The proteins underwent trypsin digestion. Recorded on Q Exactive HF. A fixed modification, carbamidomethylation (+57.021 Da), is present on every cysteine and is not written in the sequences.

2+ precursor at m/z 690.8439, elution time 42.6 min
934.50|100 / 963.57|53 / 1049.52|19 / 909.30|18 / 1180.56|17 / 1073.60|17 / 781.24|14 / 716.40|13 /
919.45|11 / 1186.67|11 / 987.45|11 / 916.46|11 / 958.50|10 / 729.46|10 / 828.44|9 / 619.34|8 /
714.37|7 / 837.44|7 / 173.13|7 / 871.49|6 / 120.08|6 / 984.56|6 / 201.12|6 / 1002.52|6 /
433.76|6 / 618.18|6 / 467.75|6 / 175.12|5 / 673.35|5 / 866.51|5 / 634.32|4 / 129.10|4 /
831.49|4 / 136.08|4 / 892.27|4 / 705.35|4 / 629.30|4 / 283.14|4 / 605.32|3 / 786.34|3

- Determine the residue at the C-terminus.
  Arginine [R].

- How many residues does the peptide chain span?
  Number of residues: 12.

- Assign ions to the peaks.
  120.08: immonium F | 173.13: a2 | 175.12: y1 | 201.12: b2 | 467.75: y8^2 | 619.34: y5 | 673.35: y6-NH3 | 837.44: y7 | 934.50: y8 | 1049.52: y9 | 1180.56: y10

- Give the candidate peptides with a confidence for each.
  SLMDPFATETLR [99%]

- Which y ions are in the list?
  y1, y5, y7, y8, y9 and y10.

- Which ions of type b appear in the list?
  b2.

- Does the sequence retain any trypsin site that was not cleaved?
  No missed cleavages.